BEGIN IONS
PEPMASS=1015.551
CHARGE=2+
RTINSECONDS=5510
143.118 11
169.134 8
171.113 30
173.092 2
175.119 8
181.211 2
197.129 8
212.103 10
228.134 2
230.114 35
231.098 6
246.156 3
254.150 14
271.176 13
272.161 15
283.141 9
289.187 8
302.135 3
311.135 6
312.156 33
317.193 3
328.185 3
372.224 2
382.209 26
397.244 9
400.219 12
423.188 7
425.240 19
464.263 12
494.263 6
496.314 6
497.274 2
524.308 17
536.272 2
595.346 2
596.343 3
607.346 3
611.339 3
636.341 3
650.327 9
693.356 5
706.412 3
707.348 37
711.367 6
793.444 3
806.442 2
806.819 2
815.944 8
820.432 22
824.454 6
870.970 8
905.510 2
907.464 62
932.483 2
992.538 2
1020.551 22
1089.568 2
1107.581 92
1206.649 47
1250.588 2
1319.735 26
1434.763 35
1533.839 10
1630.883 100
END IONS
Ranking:
1. VATQPVDLVSLSLGGEFAAR, 0.99
Matched intensity: 89%
Stretches of unproven order: V1-A2, G15-E16
Matched peaks: 143.118 (a2); 169.134 (PV-CO internal); 171.113 (b2); 173.092 (AT internal); 175.119 (y1); 197.129 (PV internal); 212.103 (TQ-H2O internal); 228.134 (LGG internal); 230.114 (TQ internal); 246.156 (y2); 254.150 (b3-H2O); 272.161 (b3); 312.156 (PVD internal); 317.193 (y3); 328.185 (VDL internal); 372.224 (a4); 382.209 (b4-H2O); 400.219 (b4); 425.240 (PVDL internal); 464.263 (y4); 497.274 (b5); 524.308 (PVDLV internal); 596.343 (b6); 611.339 (PVDLVS internal); 650.327 (y6); 693.356 (b7-H2O); 707.348 (y7); 711.367 (b7); 806.442 (b8-H2O); 815.944 (y16 2+); 820.432 (y8); 824.454 (b8); 870.970 (y17-H2O 2+); 905.510 (b9-H2O); 907.464 (y9); 992.538 (b10-H2O); 1020.551 (y10); 1089.568 (y11-H2O); 1107.581 (y11); 1206.649 (y12); 1319.735 (y13); 1434.763 (y14); 1533.839 (y15); 1630.883 (y16)

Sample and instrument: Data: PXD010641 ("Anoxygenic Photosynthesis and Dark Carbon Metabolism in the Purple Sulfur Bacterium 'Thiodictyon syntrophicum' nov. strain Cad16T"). Sample: Candidatus Thiodictyon syntrophicum str. Cad16. Purple sulfur bacterium str. Cad16T cultures were incubated in dialysis bags in the Lake Cadagno chemocline for three months. Samples were taken during day (light) and night (dark) to compare the proteome by label-free quantitative proteomics. Sample details: strain: Cad16T; genome: GCA_002813775.1; material: cells from in situ dialysis bag culture; medium: autotrophic Pfennig's medium II; setting: Lake Cadagno chemocline, in situ. Proteins were proteolysed with trypsin. Data were collected with HCD fragmentation on Q Exactive.